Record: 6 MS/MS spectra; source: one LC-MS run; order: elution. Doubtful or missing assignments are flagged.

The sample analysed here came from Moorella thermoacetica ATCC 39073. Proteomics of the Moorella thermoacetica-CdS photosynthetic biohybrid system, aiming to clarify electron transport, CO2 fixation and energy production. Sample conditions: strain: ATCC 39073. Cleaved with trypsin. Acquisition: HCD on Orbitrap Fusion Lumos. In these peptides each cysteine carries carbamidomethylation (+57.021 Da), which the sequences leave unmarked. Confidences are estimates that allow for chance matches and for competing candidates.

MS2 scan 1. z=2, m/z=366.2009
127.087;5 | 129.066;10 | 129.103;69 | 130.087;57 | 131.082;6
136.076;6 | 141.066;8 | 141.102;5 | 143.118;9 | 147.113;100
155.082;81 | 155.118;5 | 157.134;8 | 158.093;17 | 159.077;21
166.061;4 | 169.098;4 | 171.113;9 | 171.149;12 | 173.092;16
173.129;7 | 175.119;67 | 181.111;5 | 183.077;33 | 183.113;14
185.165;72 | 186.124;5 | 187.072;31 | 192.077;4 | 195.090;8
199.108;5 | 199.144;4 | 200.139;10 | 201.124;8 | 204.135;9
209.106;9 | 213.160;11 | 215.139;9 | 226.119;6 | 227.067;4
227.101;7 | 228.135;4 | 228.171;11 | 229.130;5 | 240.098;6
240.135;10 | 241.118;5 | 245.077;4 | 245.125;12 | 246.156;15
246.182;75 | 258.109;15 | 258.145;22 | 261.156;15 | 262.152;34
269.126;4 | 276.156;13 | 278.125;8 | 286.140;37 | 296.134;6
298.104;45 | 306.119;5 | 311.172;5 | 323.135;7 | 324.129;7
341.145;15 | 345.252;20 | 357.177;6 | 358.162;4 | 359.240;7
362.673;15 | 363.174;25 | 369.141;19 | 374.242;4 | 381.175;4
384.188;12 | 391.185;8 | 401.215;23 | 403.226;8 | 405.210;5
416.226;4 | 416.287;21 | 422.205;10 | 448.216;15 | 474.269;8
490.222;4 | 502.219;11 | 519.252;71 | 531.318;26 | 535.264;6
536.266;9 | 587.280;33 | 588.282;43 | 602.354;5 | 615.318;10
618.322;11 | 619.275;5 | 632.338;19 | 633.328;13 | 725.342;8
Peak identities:
| m/z | ion |
|---|---|
| 147.113 | y1 |
| 246.182 | y2 |
| 345.252 | y3 |
| 416.287 | y4 |
| 531.318 | y5 |
| 602.354 | y6 |
| 129.103 | y1-18 |
| 130.087 | y1-17 |
| 228.171 | y2-18 |
| 183.077 | b2-18 |
| 298.104 | b3-18 |
| 369.141 | b4-18 |
| 173.092 | a2 |
| 258.109 | int. ADA |
| 286.140 | int. DAV |
| 357.177 | int. ADAV |
Rank 1: EADAVVK
Match confidence: confident
Chemical formula: C31H54N8O12; Monoisotopic mass: 730.3861 Da; Matched intensity: 33%

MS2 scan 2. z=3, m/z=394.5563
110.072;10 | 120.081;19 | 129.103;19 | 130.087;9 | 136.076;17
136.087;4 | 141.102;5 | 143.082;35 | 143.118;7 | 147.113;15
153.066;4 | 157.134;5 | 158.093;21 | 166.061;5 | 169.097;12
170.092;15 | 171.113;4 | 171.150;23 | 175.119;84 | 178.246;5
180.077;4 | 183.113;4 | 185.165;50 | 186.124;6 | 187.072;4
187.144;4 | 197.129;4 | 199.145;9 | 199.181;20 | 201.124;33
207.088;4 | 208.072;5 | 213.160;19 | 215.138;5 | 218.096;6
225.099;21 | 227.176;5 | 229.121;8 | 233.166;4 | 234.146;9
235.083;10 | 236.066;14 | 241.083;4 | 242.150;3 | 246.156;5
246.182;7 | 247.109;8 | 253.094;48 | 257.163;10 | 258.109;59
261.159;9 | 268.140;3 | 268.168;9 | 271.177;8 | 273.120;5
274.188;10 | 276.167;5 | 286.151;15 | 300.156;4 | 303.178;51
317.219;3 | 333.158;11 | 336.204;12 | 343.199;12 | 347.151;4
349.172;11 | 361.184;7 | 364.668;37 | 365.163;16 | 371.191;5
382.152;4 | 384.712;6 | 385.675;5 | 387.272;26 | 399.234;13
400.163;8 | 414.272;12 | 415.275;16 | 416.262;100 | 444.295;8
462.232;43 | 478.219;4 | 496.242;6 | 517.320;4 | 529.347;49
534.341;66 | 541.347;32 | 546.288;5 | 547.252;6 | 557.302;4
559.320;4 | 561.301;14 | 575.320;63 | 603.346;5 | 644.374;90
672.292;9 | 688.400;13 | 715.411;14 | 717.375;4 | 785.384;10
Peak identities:
| m/z | ion |
|---|---|
| 147.113 | y1 |
| 349.172 | y3 |
| 478.219 | y4 |
| 672.292 | y6 |
| 785.384 | y7 |
| 199.145 | b2 |
| 129.103 | y1-18 |
| 130.087 | y1-17 |
| 171.150 | a2 |
| 110.072 | imm. H |
Rank 1: VVVVLGHESDK
Match confidence: possible

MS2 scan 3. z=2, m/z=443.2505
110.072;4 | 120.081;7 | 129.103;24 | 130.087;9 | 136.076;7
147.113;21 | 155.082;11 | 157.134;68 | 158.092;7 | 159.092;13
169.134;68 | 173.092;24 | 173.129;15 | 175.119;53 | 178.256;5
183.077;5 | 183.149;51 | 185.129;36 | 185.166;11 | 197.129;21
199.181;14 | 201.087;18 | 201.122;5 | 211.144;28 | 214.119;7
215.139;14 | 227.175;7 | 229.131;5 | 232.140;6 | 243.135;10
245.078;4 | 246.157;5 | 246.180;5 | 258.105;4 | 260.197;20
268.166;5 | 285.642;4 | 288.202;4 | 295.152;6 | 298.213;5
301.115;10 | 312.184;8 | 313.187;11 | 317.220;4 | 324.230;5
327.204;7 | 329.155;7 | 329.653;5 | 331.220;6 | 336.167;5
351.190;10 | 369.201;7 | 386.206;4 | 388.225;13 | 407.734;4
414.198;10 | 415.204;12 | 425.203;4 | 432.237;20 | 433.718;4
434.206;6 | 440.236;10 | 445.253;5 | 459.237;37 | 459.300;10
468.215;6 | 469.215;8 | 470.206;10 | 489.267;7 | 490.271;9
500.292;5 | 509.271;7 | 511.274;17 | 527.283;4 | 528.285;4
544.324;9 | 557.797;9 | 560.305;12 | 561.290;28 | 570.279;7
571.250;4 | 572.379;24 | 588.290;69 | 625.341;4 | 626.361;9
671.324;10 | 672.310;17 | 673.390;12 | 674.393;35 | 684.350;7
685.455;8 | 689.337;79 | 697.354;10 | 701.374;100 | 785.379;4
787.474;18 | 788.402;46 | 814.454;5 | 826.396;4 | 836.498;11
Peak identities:
| m/z | ion |
|---|---|
| 175.119 | y1 |
| 588.290 | y4 |
| 701.374 | y5 |
| 351.190 | y5^2 |
| 814.454 | y6 |
| 407.734 | y6^2 |
| 185.129 | b2 |
| 298.213 | b3 |
| 158.092 | y1-17 |
| 295.152 | y2-17 |
| 570.279 | y4-18 |
| 285.642 | y4-18^2 |
| 684.350 | y5-17 |
| 157.134 | a2 |
| 110.072 | imm. H |
| 120.081 | imm. F |
Rank 1: ALLEFHR
Match confidence: likely

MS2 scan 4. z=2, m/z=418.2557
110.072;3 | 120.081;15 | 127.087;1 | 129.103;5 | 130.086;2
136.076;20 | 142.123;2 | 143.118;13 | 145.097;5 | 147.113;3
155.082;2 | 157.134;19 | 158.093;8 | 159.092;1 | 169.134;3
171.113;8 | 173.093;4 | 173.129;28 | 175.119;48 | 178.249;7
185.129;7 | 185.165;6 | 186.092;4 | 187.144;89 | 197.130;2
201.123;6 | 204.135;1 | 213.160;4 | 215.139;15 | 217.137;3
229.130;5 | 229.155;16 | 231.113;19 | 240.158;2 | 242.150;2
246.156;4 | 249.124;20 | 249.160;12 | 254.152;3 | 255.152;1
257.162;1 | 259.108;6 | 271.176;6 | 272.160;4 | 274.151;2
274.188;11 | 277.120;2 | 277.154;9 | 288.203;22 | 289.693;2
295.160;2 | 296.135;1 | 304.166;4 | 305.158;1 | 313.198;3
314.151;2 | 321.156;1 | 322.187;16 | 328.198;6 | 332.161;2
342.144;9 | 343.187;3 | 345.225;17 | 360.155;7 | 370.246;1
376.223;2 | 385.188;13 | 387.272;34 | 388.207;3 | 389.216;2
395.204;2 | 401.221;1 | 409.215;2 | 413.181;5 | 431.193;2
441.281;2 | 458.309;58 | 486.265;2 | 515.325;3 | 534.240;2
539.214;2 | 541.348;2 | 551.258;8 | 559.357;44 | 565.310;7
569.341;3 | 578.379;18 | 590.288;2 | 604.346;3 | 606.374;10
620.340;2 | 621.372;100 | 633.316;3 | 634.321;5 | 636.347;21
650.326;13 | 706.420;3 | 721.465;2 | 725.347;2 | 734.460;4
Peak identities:
| m/z | ion |
|---|---|
| 175.119 | y1 |
| 246.156 | y2 |
| 345.225 | y3 |
| 458.309 | y4 |
| 621.372 | y5 |
| 734.460 | y6 |
| 215.139 | b2 |
| 158.093 | y1-17 |
| 229.130 | y2-17 |
| 328.198 | y3-17 |
| 441.281 | y4-17 |
| 604.346 | y5-17 |
| 197.130 | b2-18 |
| 187.144 | a2 |
| 143.118 | int. VA-28 |
| 171.113 | int. VA |
| 185.165 | int. IV-28 |
| 213.160 | int. IV |
| 249.160 | int. LY-28 |
| 277.154 | int. LY |
| 376.223 | int. YIV |
| 136.076 | imm. Y |
Rank 1: TLYIVAR
Match confidence: confident
Chemical formula: C39H66N10O10; Monoisotopic mass: 834.4963 Da; Matched intensity: 46%

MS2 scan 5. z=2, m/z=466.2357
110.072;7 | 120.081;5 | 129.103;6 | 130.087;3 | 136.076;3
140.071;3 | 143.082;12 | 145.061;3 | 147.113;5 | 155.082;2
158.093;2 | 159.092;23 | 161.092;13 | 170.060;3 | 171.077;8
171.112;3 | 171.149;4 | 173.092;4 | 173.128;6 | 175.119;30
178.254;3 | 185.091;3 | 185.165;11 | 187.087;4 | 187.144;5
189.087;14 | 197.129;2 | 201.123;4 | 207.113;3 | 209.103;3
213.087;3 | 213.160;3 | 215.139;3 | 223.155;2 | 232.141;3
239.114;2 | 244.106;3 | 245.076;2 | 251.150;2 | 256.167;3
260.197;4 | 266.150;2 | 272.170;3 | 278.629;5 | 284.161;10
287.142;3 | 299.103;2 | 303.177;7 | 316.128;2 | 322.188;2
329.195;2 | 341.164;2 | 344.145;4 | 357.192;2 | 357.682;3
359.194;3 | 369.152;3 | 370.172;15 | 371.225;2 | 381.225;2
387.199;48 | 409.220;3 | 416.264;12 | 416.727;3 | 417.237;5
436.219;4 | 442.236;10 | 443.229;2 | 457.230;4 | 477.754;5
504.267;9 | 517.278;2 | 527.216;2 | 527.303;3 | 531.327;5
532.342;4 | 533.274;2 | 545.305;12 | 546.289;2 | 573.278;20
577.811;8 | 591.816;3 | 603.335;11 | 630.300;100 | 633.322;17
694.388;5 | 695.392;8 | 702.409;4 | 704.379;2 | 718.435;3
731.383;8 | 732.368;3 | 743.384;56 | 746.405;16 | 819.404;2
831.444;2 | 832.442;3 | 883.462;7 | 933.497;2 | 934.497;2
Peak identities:
| m/z | ion |
|---|---|
| 175.119 | y1 |
| 232.141 | y2 |
| 303.177 | y3 |
| 416.264 | y4 |
| 545.305 | y5 |
| 731.383 | y6 |
| 158.093 | y1-17 |
| 357.192 | y6-18^2 |
| 357.682 | y6-17^2 |
| 369.152 | b3-18 |
| 173.092 | a2 |
| 457.230 | prec-18^2 |
| 159.092 | imm. W |
Rank 1: EAWELAGR
Match confidence: probable
Chemical formula: C41H62N12O13; Monoisotopic mass: 930.4559 Da; Matched intensity: 16%

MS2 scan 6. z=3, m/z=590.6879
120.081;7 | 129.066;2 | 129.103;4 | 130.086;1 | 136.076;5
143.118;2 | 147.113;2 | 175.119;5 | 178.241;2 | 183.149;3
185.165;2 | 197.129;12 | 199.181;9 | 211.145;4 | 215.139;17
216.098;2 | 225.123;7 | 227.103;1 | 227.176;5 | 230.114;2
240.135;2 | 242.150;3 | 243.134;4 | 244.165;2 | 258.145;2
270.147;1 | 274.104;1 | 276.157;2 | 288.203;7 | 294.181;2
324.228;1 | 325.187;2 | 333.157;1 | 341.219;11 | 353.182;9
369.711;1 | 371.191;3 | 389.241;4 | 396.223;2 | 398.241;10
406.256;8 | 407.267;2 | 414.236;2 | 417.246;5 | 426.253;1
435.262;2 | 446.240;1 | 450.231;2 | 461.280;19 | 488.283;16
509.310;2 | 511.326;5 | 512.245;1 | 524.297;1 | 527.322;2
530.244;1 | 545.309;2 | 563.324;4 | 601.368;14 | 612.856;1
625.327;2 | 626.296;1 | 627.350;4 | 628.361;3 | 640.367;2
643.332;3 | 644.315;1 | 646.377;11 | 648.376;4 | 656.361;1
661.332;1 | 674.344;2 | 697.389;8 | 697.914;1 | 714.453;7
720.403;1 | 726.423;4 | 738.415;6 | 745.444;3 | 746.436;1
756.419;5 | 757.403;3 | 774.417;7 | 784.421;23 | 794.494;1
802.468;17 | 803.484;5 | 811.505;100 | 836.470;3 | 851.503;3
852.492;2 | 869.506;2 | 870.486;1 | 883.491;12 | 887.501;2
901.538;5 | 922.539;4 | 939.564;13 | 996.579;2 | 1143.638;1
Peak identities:
| m/z | ion |
|---|---|
| 147.113 | y1 |
| 276.157 | y2 |
| 389.241 | y3 |
| 646.377 | y6 |
| 745.444 | y7 |
| 802.468 | y8 |
| 901.538 | y9 |
| 227.176 | b2 |
| 527.322 | b5 |
| 756.419 | b8 |
| 869.506 | b9 |
| 129.103 | y1-18 |
| 130.086 | y1-17 |
| 258.145 | y2-18 |
| 628.361 | y6-18 |
| 509.310 | b5-18 |
| 738.415 | b8-18 |
| 851.503 | b9-18 |
| 852.492 | b9-17 |
| 199.181 | a2 |
Rank 1: IITQAGATLVGVGTVIEK
Match confidence: probable
Chemical formula: C79H140N20O25; Monoisotopic mass: 1769.0299 Da; Matched intensity: 17%
Probable co-eluting peptide: EIQPLLAELR, 2+, precursor 591.35. Ions: y1 175.119, b2 243.134, y2 288.203, b3 371.191, y3 417.246, y4 488.283, y5 601.368, y6 714.453, y7 811.505, y8 939.564